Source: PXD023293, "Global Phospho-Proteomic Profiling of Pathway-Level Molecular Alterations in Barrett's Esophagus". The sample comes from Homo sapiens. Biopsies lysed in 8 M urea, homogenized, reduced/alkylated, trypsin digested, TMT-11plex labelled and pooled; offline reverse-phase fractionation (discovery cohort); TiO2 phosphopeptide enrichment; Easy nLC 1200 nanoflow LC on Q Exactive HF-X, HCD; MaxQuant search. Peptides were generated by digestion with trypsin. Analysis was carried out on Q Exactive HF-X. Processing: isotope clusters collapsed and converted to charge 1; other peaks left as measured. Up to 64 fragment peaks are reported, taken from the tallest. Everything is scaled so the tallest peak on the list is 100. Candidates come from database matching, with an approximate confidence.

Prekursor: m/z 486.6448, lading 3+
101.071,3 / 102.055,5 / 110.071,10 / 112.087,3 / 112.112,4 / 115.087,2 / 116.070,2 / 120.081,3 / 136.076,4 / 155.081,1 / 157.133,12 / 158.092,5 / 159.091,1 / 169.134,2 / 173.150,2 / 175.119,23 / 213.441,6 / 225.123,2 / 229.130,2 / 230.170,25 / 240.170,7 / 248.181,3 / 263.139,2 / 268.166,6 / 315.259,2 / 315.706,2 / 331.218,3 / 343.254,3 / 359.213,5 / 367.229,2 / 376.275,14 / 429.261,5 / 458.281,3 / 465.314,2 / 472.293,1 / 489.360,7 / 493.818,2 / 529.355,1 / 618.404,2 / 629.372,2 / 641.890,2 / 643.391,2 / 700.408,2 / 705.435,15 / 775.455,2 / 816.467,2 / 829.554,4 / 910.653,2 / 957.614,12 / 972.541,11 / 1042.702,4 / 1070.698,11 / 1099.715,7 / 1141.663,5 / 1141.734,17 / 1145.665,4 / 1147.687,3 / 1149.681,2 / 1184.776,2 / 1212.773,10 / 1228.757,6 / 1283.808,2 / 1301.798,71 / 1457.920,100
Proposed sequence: [+229.1629]-ELK[+229.1629]QLAAAR [0.99]
Error: -0.4 ppm; Matched intensity: 51%; Species: Homo sapiens; Observed mass: 1456.913 Da; Order taken from the database: none
Peak identities:
1457.92,precursor
230.17,cleaved tag
175.12,y1
1141.73,b6
957.61,b4
1070.70,b5
1212.77,b7
1099.72,y8
158.09,y1-NH3
359.21,b1
102.06,immonium E
1042.70,a5
829.55,b3
101.07,immonium Q
331.22,a1
112.09,immonium R-NH3
629.37,y6
1184.78,a7
229.13,y2-NH3
1283.81,b8
493.82,y7++
472.29,b2